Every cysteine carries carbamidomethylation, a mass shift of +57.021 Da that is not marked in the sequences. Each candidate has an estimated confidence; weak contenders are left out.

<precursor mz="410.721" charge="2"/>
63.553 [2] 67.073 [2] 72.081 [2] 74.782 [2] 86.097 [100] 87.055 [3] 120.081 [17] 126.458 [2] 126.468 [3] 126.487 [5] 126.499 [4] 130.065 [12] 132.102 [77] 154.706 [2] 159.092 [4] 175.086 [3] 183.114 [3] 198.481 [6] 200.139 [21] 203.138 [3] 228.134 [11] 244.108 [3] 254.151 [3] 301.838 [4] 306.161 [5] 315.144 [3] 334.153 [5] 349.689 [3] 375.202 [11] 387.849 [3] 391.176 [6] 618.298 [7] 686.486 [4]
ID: NLFWGAL
Probability correct: 80%
Next best: n/a
Precursor neutral mass: 819.427 Da
Fragment matches:
86.097 imm. L/I
87.055 a1
120.081 imm. F
132.102 y1
159.092 imm. W
200.139 a2
203.138 y2
228.134 b2
244.108 int(WG)
306.161 int(FW-CO)
315.144 int(WGA)
334.153 int(FW)
375.202 b3
391.176 int(FWG)
618.298 b5

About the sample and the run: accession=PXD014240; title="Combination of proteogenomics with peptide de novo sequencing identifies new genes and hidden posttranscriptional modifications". Taxon: Sordaria macrospora. Sample details: strain: R19027 (wild type); genotype: wild type; genome: PRJNA391581; material: mycelium; time: 7 days; medium: BMM liquid medium; method: trypsin digestion, pH 8. The proteins had been digested by trypsin.